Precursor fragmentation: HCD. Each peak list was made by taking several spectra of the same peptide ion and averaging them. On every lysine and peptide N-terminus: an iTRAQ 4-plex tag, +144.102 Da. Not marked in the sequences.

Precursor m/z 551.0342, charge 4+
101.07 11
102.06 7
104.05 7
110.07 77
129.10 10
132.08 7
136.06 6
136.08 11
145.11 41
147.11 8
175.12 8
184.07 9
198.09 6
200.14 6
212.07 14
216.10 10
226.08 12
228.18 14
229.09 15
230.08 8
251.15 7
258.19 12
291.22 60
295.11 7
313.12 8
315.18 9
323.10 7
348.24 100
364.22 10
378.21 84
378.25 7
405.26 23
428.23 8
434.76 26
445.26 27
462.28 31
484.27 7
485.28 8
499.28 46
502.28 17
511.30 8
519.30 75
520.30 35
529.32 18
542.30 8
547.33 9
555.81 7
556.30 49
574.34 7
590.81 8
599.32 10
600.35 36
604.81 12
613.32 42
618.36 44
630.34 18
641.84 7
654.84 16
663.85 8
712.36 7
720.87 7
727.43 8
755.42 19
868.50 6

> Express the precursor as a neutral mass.
Using (m/z − 1.00728) × 4, the mass is 2200.108 Da.

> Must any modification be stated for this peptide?
Negative.

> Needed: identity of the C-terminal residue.
K, lysine.

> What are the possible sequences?
ITSTAHLENNTNNQGNGK - 0.99

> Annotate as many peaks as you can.
291.22: y1
348.24: y2
462.28: y3
519.30: y4
258.19: b1
547.33: b4
618.36: b5
755.42: b6
378.21: b6 2+
868.50: b7
434.76: b7 2+
499.28: b8 2+
556.30: b9 2+
613.32: b10 2+
663.85: b11 2+
720.87: b12 2+
445.26: y3-NH3
502.28: y4-NH3
630.34: y5-NH3
529.32: b4-H2O
600.35: b5-H2O
604.81: b10-NH3 2+
654.84: b11-H2O 2+
712.36: b12-NH3 2+
727.43: a6
198.09: int(NT-H2O)
216.10: int(NT)
229.09: int(NN)
251.15: int(HL)
101.07: immonium Q
102.06: immonium E
110.07: immonium H
145.11: cleaved tag
520.30: y4 isotope

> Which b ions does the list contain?
b1, b4, b5, b6, b7, b8, b9, b10, b11 and b12.

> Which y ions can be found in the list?
y1, y2, y3 and y4.

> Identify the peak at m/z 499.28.
At m/z 499.28: b8 2+, corresponding to the first 8 residues (ITSTAHLE), charge 2+.